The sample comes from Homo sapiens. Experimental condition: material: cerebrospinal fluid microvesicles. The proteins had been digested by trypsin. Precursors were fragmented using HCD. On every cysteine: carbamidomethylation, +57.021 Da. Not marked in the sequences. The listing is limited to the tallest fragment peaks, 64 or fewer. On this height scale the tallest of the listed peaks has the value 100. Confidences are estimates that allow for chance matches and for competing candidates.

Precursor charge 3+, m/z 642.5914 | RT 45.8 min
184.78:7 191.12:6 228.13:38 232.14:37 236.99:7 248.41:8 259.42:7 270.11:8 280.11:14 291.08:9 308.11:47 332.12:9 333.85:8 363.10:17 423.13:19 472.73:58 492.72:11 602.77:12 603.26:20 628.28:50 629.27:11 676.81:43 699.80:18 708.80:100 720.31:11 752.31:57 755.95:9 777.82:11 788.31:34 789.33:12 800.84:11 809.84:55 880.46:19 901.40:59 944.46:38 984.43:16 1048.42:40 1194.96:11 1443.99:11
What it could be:
1. FCDSPDGVM[+15.9949]LCGSHDGR (0.99)
Modified residues: oxidation on M9
Formula: C76H116N24O29S3
Calculated mass: 1924.7502 Da
Mass error: +1.1 ppm
Bonds covered: 9 of 16
Organism: Homo sapiens
Residues whose order the peaks leave open: F1-C2, P5-D6, G7-V8, G12-D15, G16-R17
Explained peaks: 232.14 y2; 270.11 int(PDG); 280.11 a2; 308.11 b2; 363.10 int(CDS); 423.13 b3; 602.77 y11(2+); 628.28 y6; 676.81 y13-CH4SO(2+); 699.80 y13-H2O(2+); 708.80 y13(2+); 752.31 y14(2+); 788.31 y7; 800.84 y15-H2O(2+); 809.84 y15(2+); 901.40 y8; 984.43 y9-CH4SO; 1048.42 y9